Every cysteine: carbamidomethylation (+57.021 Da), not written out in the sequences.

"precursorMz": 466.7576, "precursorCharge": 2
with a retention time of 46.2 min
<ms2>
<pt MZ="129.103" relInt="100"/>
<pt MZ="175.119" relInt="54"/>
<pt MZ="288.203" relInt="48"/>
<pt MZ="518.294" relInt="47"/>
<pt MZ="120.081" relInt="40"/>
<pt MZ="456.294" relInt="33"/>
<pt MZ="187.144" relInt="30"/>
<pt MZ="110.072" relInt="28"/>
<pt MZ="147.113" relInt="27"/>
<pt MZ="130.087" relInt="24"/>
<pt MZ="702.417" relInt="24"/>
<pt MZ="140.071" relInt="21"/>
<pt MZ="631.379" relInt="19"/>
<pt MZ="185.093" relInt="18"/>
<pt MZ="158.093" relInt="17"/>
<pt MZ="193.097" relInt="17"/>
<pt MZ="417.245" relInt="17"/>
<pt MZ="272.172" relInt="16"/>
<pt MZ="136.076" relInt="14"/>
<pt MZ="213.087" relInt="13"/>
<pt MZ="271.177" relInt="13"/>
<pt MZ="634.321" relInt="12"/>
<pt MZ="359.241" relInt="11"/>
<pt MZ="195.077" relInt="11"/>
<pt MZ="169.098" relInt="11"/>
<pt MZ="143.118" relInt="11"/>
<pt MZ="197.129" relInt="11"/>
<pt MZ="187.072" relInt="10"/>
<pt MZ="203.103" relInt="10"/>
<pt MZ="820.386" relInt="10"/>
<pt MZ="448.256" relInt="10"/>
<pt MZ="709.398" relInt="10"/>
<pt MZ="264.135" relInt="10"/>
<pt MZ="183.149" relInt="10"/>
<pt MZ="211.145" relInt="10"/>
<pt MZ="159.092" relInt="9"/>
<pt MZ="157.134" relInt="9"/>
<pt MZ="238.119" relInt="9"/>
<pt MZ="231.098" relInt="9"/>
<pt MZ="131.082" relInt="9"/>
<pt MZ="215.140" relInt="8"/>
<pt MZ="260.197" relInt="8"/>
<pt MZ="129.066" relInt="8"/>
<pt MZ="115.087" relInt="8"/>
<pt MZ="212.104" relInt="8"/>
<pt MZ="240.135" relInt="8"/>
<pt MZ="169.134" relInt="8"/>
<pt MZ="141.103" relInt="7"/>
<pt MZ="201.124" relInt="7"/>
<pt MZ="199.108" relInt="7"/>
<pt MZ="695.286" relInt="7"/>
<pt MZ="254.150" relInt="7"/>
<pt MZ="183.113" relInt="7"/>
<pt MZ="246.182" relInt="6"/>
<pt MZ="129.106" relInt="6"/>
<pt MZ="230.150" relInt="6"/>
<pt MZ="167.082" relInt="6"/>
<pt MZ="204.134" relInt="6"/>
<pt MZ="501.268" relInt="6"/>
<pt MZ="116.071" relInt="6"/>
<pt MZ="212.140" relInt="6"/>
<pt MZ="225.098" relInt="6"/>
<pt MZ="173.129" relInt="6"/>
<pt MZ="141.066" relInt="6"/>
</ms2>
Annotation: 158.093 (y1-NH3) | 175.119 (y1) | 203.103 (a2) | 213.087 (b2-H2O) | 231.098 (b2) | 271.177 (y2-NH3) | 288.203 (y2) | 417.245 (y3) | 501.268 (y4-NH3) | 518.294 (y4) | 631.379 (y5) | 702.417 (y6)
Suggested sequence: ETALTELR (prob. 0.99)
PTMs: none | Molecular formula: C39H69N11O15 | Calculated monoisotopic mass: 931.4975 Da | Bonds covered: 6 of 7 | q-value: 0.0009 | Organism: Mus musculus | Order not shown by the fragments: E1-T2

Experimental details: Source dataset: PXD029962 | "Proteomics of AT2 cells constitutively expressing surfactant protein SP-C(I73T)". Organism of origin: Mus musculus. Recorded for this sample: strain: C57BL/6J; material: isolated lung alveolar type 2 cells; genotype: Sftpc I73T knock-in (I73T/CreERT). Digestion enzyme: trypsin. Fragmentation by HCD; spectra measured on Q Exactive HF.